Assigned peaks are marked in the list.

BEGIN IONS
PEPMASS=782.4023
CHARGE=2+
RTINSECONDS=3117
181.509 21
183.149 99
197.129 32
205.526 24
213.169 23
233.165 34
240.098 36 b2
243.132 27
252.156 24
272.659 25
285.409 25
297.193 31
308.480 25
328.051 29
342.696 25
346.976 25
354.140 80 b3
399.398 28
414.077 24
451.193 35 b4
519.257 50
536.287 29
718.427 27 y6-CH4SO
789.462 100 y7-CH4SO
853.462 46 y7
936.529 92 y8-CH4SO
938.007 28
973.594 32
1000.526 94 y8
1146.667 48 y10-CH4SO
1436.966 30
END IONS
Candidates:
1) [-17.0265]-QQNPIFAM[+15.9949]YALLR - 0.90
Precursor error: -1.0 ppm; Explained intensity: 45%; Backbone bonds with an ion: 5 of 12; Species: Chlorobaculum tepidum; Order not fixed by the main ion series: Q1-Q2, A7-R13

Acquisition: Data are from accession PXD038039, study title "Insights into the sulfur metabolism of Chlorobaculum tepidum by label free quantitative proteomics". The sample was obtained from Chlorobaculum tepidum TLS. Conditions of this sample: material: extracellular sulfur globules; time: 40 hours post incubation. Digestion enzyme: trypsin. Peptide fragmentation: HCD.